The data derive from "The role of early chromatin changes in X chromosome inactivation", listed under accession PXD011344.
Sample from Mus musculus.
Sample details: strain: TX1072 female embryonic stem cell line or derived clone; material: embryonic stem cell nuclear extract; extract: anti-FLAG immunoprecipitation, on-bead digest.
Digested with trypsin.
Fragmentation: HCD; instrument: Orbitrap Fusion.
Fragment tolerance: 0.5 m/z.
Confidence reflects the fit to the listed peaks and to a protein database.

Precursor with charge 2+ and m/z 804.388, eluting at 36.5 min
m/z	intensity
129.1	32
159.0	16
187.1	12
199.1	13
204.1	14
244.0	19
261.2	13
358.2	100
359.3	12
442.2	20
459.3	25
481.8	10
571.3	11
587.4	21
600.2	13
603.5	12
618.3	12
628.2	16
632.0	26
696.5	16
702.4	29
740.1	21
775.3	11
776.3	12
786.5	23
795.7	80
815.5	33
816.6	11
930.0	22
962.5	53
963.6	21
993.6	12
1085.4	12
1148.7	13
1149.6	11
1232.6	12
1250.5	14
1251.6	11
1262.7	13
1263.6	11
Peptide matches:
* ESEGGWFIDKTPGGK (prob. 99%)
Modified residues: none
Elemental formula: C72H106N18O24
Calculated mass: 1606.7627 Da
Matched intensity: 85%
Cleavages seen: 13 of 14
Species: Mus musculus
Neutral mass: 1606.761 Da
What each peak is:
- 204.1: y2
- 261.2: y3
- 358.2: y4
- 459.3: y5
- 587.4: y6
- 702.4: y7
- 815.5: y8
- 962.5: y9
- 481.8: y9++
- 1148.7: y10
- 603.5: y11++
- 1262.7: y12
- 632.0: y12++
- 696.5: y13++
- 740.1: y14++
- 1250.5: b11
- 129.1: y1-H2O
- 187.1: y2-NH3
- 199.1: b2-H2O
- 628.2: b6-H2O
- 775.3: b7-H2O
- 1232.6: b11-H2O
- 618.3: a6
- 442.2: b5-H2O or y5-NH3
- 795.7: prec-H2O++
- 159.0: imm(W)
- 359.3: y4 M+1
- 816.6: y8 M+1
- 963.6: y9 M+1
- 1149.6: y10 M+1
- 1251.6: b11 M+1
- 1263.6: y12 M+1